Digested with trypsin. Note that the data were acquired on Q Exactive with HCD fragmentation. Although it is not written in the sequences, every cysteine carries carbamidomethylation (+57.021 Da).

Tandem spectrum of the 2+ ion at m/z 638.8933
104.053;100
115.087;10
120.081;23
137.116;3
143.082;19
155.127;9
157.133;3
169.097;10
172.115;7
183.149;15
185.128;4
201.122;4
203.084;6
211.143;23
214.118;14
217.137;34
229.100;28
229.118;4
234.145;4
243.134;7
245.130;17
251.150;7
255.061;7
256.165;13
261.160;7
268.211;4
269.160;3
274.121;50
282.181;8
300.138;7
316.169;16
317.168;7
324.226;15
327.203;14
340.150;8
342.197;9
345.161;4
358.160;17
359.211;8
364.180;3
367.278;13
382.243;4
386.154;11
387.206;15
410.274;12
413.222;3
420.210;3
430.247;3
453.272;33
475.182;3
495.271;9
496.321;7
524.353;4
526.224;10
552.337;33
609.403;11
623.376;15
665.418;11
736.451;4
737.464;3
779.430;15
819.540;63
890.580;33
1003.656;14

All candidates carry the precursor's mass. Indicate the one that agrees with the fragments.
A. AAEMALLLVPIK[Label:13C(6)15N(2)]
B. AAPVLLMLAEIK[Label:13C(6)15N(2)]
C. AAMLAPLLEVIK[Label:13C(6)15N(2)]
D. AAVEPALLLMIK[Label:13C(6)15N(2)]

C fits best. Matched b and y ions per candidate: 3 for A, 3 for B, 12 for C and 3 for D.

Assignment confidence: very high, 99%
Assigned peaks:
104.053: imm(M)
115.087: a2
137.116: y1-18
143.082: b2
155.127: y1
157.133: internal-LA-28
169.097: internal-AP
183.149: internal-PL-28
185.128: internal-LA
201.122: internal-EV-28
203.084: internal-AM
211.143: internal-PL
217.137: internal-ML-28
229.118: internal-EV
243.134: internal-LE
245.130: internal-ML
268.211: y2
274.121: b3
282.181: internal-LAP
316.169: internal-AML
324.226: internal-PLL
359.211: a4
367.278: y3
387.206: b4
410.274: y7^2
413.222: internal-MLAP
453.272: internal-PLLE
496.321: y4
552.337: internal-PLLEV
609.403: y5
665.418: internal-PLLEVI
819.540: y7
890.580: y8
1003.656: y9